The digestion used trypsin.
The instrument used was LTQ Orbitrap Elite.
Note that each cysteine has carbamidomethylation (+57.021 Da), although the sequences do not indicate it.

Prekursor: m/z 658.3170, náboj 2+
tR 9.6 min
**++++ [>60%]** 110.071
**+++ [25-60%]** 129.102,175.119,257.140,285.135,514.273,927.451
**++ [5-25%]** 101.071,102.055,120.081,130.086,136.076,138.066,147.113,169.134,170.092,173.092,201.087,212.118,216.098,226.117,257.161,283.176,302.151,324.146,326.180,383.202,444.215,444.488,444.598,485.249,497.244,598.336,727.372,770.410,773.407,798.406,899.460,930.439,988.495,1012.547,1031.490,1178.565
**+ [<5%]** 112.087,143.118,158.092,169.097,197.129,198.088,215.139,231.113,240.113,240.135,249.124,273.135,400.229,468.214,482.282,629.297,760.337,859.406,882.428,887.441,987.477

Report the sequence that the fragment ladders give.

Precursor m/z 658.3170, charge 2+, neutral mass 1314.619 Da.

From a start of water plus a proton (19.018), the y ions read from the C-terminal end:
y1 175.119: +156.101 = R
y 400.229: +225.110 = perhaps P + Q (order unknown)
y 514.273: +114.044 = N
y 629.297: +115.024 = D
y 760.337: +131.040 = M
y 859.406: +99.069 = V
y 930.439: +71.033 = A
y 1031.490: +101.051 = T
y 1178.565: +147.075 = F
From the last y ion to the whole peptide (MH+): 137.06 = H

Sequence with mass gaps: HFTAVMDN(225.110 Da)R.

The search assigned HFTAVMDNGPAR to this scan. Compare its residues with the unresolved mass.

Gap 225.110 -> GPA (225.111)
Whole peptide: calculated 1314.614 Da, measured 1314.619.

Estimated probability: 99%
Peaks accounted for: 175.119 [y1], 400.229 [y4], 514.273 [y5], 629.297 [y6], 760.337 [y7], 859.406 [y8], 930.439 [y9], 1031.490 [y10], 1178.565 [y11], 285.135 [b2], 158.092 [y1-NH3], 326.180 [y3-NH3], 383.202 [y4-NH3], 497.244 [y5-NH3], 257.140 [a2], 169.097 [int. PA], 173.092 [int. TA], 226.117 [int. GPA], 231.113 [int. VM], 249.124 [int. FT], 302.151 [int. AVM], 110.071 [H immonium], 112.087 [R-NH3 immonium], 120.081 [F immonium]